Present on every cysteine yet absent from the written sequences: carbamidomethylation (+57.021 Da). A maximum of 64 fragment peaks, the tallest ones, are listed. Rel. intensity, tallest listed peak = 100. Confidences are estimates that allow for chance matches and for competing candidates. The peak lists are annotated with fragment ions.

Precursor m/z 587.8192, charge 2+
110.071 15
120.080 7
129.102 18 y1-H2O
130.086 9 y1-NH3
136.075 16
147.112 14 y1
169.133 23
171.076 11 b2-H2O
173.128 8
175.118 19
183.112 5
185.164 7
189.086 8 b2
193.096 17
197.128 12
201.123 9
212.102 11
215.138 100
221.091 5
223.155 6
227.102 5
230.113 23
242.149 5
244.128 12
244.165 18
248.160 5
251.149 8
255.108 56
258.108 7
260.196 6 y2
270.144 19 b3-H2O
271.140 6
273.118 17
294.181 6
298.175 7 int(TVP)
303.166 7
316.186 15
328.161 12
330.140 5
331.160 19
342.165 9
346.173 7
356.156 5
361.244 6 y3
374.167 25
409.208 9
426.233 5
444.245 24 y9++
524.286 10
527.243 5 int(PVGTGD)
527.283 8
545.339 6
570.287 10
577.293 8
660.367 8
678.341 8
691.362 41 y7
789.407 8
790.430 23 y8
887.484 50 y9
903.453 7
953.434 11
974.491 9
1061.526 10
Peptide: STVPVGTGDTLK
Match probability: 99%
Modifications: none
Calculated mass: 1173.6241 Da
Cleavages seen: 7 of 11
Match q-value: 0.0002
Order not shown by the fragments: S1-T2, G6-D9

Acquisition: Proteolysis was carried out with trypsin. How were the spectra acquired? On Orbitrap Fusion Lumos, using HCD.